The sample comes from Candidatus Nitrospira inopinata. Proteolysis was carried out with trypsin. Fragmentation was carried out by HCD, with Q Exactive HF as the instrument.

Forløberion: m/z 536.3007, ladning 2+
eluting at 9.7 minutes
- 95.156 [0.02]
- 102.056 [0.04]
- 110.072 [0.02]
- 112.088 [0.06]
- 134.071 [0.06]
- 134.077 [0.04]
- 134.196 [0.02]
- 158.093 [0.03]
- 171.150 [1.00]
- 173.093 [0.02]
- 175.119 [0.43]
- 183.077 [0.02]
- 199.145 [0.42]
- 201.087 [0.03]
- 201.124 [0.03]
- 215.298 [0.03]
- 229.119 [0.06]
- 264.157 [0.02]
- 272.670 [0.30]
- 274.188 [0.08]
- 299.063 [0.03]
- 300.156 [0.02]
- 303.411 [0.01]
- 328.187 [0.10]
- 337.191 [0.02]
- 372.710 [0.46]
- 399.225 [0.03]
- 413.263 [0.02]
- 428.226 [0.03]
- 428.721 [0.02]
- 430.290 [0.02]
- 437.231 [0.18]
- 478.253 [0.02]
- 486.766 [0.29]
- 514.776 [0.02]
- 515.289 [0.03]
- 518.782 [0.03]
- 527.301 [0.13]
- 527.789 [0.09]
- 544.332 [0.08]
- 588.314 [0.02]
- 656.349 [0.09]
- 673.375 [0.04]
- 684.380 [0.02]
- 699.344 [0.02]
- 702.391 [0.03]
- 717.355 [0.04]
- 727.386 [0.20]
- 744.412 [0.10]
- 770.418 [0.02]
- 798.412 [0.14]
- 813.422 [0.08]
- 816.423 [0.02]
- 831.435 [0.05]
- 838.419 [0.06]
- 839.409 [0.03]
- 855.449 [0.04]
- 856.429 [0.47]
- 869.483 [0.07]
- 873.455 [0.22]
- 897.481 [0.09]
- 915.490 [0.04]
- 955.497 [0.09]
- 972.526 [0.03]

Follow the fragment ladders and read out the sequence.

The neutral mass is 1070.587 Da for the 2+ precursor at m/z 536.3007.

y-ion series, C-terminus onward, starting at 19.018 (water plus a proton):
y1 175.119: +156.101 = R
y2 274.188: +99.069 = V
y3 430.290: +156.102 = R
y4 544.332: +114.042 = N
y5 673.375: +129.043 = E
y6 744.412: +71.037 = A
y7 873.455: +129.043 = E
y8 972.526: +99.071 = V
Last y ion to whole peptide (MH+): 99.07 = V

For the b series, read from the N-terminus and start from a proton (1.007):
b2 199.145: +198.138 = a gap consistent with V + V
b3 328.187: +129.042 = E
b4 399.225: +71.038 = A
b? 798.412: +399.187 = a stretch that the mass alone does not identify
b? 897.481: +99.069 = V
End of the b ladder to MH+ - H2O: 156.10 = R

Matched to VVEAENRVR, 1070.583 Da calc.

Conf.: 0.99
Marked peaks: 102.056 = immonium E, 112.088 = immonium R-NH3, 158.093 = y1-NH3, 171.150 = a2, 173.093 = EA-CO internal, 175.119 = y1, 183.077 = EA-H2O internal, 199.145 = b2, 201.087 = EA internal, 201.124 = VE-CO internal, 229.119 = VE internal, 264.157 = y4-NH3++, 272.670 = y4++, 274.188 = y2, 300.156 = VEA internal, 328.187 = b3, 337.191 = y5++, 372.710 = y6++, 399.225 = b4, 413.263 = y3-NH3, 428.226 = y7-H2O++, 428.721 = y7-NH3++, 430.290 = y3, 437.231 = y7++, 478.253 = y8-NH3++, 486.766 = y8++, 527.789 = precursor-NH3++, 544.332 = y4, 656.349 = y5-NH3, 673.375 = y5, 727.386 = y6-NH3, 744.412 = y6, 770.418 = a7, 798.412 = b7, 855.449 = y7-H2O, 856.429 = y7-NH3, 869.483 = a8, 873.455 = y7, 897.481 = b8, 955.497 = y8-NH3, 972.526 = y8